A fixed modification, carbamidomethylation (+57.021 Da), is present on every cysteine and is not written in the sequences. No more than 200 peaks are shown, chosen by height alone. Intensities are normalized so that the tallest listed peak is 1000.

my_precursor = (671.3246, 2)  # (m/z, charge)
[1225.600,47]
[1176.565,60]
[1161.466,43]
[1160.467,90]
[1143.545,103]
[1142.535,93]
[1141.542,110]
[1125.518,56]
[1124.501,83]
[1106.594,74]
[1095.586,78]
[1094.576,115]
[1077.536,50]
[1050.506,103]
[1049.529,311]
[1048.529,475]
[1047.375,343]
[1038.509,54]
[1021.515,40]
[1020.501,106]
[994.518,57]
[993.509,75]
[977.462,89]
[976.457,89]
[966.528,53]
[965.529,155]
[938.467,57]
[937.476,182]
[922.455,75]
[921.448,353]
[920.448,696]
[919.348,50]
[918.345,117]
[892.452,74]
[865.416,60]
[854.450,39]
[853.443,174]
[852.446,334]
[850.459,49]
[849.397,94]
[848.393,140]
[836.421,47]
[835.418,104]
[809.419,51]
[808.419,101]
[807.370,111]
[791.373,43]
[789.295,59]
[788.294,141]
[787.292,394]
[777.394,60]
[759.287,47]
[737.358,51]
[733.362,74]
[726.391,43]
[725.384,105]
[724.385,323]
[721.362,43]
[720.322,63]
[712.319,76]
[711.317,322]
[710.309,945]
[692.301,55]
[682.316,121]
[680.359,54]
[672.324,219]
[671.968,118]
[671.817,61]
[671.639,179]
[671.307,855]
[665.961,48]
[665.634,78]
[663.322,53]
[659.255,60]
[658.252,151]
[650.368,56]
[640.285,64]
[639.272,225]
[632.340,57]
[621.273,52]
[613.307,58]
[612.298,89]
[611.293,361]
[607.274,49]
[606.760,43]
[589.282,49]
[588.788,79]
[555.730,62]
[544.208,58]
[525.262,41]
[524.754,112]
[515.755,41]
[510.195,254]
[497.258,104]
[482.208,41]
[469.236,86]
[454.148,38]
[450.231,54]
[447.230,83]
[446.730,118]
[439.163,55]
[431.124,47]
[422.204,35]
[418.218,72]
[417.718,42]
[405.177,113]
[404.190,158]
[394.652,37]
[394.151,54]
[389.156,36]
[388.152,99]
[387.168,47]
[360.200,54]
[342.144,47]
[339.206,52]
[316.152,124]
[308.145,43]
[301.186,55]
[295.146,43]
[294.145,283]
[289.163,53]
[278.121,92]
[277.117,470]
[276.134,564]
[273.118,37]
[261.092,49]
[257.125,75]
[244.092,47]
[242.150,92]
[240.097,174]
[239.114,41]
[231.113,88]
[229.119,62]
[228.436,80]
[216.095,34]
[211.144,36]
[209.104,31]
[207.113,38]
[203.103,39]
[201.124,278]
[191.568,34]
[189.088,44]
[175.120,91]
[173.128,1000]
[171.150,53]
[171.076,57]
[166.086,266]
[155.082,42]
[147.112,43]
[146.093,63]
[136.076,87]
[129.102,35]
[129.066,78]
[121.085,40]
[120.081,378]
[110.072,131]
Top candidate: SLDADHAPLQQF - 99%
Molecular formula: C59H88N16O20
Monoisotopic mass: 1340.6361 Da
Precursor mass error: -1.1 ppm
Cleavages seen: 8 of 11
Measured neutral mass: 1340.635 Da
Labelled peaks: immonium H (110.072) | immonium F (120.081) | immonium F+i (121.085) | y1 (166.086) | a2 (173.128) | b2 (201.124) | int HA (209.104) | int PL (211.144) | int LD (229.119) | int LQ (242.150) | int QQ (257.125) | y2-18 (276.134) | y2-17 (277.117) | y2-17+i (278.121) | y2 (294.145) | y2+i (295.146) | b3 (316.152) | int PLQ (339.206) | b8^2 (404.190) | y3-17 (405.177) | y3 (422.204) | y8-18^2 (469.236) | b10-18^2 (515.755) | b10^2 (524.754) | b11^2 (588.788) | b6-18 (621.273) | y5 (632.340) | b6 (639.272) | a7 (682.316) | b7-18 (692.301) | b7 (710.309) | b7+i (711.317) | b7+2i (712.319) | b8 (807.370) | a9 (892.452) | b9 (920.448) | b9+i (921.448) | b9+2i (922.455) | y10-17 (1124.501) | y10 (1141.542) | b11 (1176.565)

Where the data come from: Source organism: Rattus norvegicus. Conditions of this sample: material: decellularized polycaprolactone fiber reinforced biotube. Protease used: trypsin. Run on Orbitrap Fusion, fragmented with HCD.